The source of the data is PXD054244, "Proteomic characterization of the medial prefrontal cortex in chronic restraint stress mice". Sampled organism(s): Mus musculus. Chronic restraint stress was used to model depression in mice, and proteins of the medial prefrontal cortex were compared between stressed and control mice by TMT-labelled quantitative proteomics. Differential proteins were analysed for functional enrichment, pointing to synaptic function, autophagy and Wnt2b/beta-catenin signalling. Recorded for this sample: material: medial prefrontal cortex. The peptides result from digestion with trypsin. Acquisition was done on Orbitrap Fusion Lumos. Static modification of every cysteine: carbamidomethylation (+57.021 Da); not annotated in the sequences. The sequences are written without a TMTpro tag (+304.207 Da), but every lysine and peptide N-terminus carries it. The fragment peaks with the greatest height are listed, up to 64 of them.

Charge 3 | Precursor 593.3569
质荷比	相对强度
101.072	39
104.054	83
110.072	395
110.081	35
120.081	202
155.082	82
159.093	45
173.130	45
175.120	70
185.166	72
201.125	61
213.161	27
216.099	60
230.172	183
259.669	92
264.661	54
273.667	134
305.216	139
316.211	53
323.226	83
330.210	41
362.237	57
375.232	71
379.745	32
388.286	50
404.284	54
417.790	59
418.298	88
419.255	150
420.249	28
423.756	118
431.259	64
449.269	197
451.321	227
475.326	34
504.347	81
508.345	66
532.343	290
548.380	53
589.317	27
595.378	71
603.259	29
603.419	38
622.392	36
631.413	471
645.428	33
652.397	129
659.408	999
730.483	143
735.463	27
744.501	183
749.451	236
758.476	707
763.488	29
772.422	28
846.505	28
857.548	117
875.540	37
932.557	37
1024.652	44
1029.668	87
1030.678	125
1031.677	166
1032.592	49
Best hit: NIVLMGPPGSGK
Match probability: 99%
Not ruled out: -
Calculated monoisotopic mass: 1777.0417 Da; Precursor mass error: +4.0 ppm; Cleavages seen: 11 of 11; Species: Mus musculus; Neutral mass: 1777.049 Da
Assignments: y1 = 451.321 | y2 = 508.345 | y3 = 595.378 | y4 = 652.397 | y5 = 749.451 | y5^2 = 375.232 | y6 = 846.505 | y6^2 = 423.756 | b1 = 419.255 | b2 = 532.343 | b3 = 631.413 | b4 = 744.501 | b5 = 875.540 | b6 = 932.557 | a2 = 504.347 | a3 = 603.419 | imm. M = 104.054 | whole tag = 305.216